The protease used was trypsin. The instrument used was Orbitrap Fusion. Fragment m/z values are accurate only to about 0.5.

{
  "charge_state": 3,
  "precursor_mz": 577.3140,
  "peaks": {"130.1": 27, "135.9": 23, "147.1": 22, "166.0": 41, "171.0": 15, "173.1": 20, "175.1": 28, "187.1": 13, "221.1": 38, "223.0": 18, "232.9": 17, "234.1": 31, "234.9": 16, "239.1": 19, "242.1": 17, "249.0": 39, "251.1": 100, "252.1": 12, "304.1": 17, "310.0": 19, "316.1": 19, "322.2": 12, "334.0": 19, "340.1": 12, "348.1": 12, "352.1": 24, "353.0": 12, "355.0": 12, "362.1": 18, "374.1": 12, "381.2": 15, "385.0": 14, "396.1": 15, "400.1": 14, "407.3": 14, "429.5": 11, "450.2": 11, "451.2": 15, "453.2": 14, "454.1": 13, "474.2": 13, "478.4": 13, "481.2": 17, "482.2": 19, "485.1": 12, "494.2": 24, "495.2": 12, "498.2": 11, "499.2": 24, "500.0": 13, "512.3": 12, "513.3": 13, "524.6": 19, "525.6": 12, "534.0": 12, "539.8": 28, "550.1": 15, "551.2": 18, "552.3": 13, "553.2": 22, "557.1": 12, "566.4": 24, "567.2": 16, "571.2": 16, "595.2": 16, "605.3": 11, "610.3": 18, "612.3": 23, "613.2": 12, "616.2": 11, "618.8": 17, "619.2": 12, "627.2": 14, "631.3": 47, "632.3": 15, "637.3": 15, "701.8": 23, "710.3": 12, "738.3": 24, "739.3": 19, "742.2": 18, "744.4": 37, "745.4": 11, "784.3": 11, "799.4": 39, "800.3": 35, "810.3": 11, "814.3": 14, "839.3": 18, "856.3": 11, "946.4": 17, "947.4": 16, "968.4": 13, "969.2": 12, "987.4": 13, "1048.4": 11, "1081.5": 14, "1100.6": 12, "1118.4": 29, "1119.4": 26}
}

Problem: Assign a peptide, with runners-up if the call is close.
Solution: IHTFIATSDIHLAYK [99%]

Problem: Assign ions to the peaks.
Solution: Y immonium at 135.9, y1 at 147.1, a2 at 223.0, b2 at 251.1, y2 at 310.0, b3 at 352.1, y3 at 381.2, b4-H2O at 481.2, y4 at 494.2, b4 at 499.2, b5 at 612.3, y11^2 at 616.2, b11^2 at 618.8, y5 at 631.3, y5 isotope at 632.3, y6 at 744.4, y6 isotope at 745.4, b7 at 784.3, y8 at 946.4, b9-H2O at 968.4, b10-H2O at 1081.5, y10 at 1118.4, y10 isotope at 1119.4

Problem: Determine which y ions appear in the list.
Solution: y1, y2, y3, y4, y5, y6, y8, y10 and y11.

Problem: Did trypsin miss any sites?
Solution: Zero missed sites.

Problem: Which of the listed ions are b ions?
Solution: b2, b3, b4, b5, b7 and b11.

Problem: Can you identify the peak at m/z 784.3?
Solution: The ion at m/z 784.3 is b7, corresponding to the first 7 residues (IHTFIAT), charge 1+.